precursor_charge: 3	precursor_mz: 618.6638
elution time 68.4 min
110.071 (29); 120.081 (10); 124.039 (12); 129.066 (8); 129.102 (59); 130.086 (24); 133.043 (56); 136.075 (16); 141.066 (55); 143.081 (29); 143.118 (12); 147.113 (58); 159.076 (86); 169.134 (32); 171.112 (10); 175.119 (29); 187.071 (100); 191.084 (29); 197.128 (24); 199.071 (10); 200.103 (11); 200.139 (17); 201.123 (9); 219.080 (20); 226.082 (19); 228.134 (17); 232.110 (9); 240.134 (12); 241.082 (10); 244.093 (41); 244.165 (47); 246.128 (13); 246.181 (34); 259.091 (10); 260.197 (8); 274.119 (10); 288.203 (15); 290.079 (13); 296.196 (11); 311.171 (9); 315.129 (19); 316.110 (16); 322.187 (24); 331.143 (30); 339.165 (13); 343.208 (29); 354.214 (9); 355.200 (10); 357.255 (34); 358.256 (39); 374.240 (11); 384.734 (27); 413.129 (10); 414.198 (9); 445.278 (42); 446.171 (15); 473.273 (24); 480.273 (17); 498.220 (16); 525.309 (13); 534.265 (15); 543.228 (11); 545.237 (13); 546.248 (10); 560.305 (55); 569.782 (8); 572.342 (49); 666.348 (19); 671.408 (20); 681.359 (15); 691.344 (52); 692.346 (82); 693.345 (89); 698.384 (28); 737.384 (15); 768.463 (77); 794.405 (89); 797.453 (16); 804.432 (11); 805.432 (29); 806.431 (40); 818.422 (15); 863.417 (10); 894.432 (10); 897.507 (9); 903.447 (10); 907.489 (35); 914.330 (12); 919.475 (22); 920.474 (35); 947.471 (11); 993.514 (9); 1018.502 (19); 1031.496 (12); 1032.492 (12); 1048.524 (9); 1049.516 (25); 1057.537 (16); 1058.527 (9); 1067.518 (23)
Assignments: y1+ at 147.113 | y2+ at 244.165 | y4+ at 473.273 | y5+ at 572.342 | y6+ at 671.408 | y7+ at 768.463 | y7++ at 384.734 | y8+ at 897.507 | y9+ at 1057.537 | b6+ at 698.384 | b7+ at 797.453 | y1-H2O+ at 129.102 | y1-NH3+ at 130.086 | y3-H2O+ at 354.214 | y3-NH3+ at 355.200 | y4-H2O++ at 228.134 | b6-NH3+ at 681.359 | imm(C(cam)) at 133.043
Ranking:
  VKELNNVC(+57.02)EPVVTQPK, probability 0.99
Formula: C80H136N22O26S; Monoisotopic mass: 1852.9717 Da; Precursor error: -1.1 ppm; Intensity explained: 23%; Protein match: Heat shock protein 105 kDa (Hsph1, Q61699); Residues: 790-805; Protein's organism: Mus musculus; Measured neutral mass: 1852.970 Da

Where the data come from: The biological material was derived from Mus musculus. The enzyme used for digestion was trypsin. Run on Orbitrap Exploris 480, fragmented with HCD.